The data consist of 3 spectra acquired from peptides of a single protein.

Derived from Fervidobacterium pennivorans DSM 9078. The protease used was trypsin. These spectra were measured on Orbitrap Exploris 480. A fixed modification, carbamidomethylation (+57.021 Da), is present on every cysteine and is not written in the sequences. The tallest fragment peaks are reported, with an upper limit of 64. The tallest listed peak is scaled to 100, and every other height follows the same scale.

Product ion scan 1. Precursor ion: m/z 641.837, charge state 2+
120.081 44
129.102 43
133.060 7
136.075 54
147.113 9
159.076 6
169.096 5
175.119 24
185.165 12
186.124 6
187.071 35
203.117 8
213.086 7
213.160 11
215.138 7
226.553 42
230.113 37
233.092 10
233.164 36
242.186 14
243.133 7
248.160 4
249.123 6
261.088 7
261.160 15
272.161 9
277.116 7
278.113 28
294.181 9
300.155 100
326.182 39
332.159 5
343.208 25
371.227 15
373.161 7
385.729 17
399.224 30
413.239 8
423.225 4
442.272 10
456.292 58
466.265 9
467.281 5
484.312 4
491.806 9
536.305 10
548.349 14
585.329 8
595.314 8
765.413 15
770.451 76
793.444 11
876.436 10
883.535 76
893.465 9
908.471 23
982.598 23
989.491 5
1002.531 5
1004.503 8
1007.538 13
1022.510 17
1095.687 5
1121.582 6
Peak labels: 120.081: imm(F), 129.102: y1-H2O, 233.164: a2, 1022.510: y9, 765.413: y7, 261.160: b2, 876.436: y8-NH3, 466.265: y4, 147.113: y1, 893.465: y8, 1004.503: y9-H2O, 248.160: y2
Best candidate: LFEQGLEFATK - very strong
Another precursor seems to contribute: YNVDSAVLEFK/2 at m/z 642.83, with 278.113: b2, 294.181: y2, 423.225: y3, 536.305: y4, 793.444: y7, 908.471: y8, 1007.538: y9, 1121.582: y10

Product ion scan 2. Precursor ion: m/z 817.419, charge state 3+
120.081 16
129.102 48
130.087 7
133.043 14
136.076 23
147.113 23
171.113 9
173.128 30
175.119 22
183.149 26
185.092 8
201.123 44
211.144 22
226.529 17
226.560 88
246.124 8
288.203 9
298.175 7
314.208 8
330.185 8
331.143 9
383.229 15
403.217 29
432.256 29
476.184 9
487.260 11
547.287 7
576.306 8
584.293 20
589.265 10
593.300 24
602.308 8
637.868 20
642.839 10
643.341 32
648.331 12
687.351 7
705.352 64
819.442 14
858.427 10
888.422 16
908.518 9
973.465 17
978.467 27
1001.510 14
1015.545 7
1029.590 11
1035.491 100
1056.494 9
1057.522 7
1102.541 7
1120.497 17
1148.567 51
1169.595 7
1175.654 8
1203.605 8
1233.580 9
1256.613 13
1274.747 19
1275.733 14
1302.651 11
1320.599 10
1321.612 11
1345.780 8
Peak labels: 1035.491: y10, 705.352: y7, 1148.567: y11, 201.123: b2, 173.128: a2, 432.256: y4, 978.467: y9, 593.300: b11-H2O++, 175.119: y1, 888.422: b8, 133.043: imm(C(cam)), 1001.510: b9, 648.331: y6, 589.265: b5, 642.839: b12-H2O++, 476.184: b4, 171.113: internal-GI, 331.143: internal-IGC, 602.308: b11++, 1203.605: b11, 547.287: y5
Best candidate: ISDCIKNGITTVIGCLGTDGVTR - very strong
Another precursor seems to contribute: SILSLM(ox)DNTPEEIR/2 at m/z 817.41, with 288.203: y2, 314.208: b3, 643.341: y5, 858.427: y7, 973.465: y8, 1120.497: y9, 1233.580: y10

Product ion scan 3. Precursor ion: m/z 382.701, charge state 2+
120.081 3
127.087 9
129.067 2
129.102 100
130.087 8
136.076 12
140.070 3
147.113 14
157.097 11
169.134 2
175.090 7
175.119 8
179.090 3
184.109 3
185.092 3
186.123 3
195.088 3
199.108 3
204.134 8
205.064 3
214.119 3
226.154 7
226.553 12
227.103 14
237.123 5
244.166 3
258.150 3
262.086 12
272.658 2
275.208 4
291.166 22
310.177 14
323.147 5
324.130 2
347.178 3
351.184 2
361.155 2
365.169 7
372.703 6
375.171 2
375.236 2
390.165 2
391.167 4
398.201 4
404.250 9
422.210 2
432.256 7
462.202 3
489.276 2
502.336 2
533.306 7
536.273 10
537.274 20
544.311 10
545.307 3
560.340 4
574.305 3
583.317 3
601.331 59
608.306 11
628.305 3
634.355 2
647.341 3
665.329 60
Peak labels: 129.102: a2, 665.329: y7, 601.331: y7-CH4SO, 291.166: y3, 147.113: y1, 262.086: internal-GGM(ox), 157.097: b2, 608.306: y6, 544.311: y6-CH4SO, 404.250: y4, 130.087: y1-NH3, 204.134: y2, 186.123: a3, 205.064: internal-GM(ox), 214.119: b3, 375.171: internal-GGM(ox)I, 361.155: b4
Best candidate: VGGM(ox)ISGK - very strong

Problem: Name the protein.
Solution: Isoaspartyl dipeptidase (Ferpe_1634, H9UDV0).

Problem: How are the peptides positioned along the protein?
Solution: ISDCIKNGITTVIGCLGTDGVTR (81-103), VGGMISGK (180-187), LFEQGLEFATK (230-240).

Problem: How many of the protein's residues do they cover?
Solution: 42 of 386 amino acid residues (11%).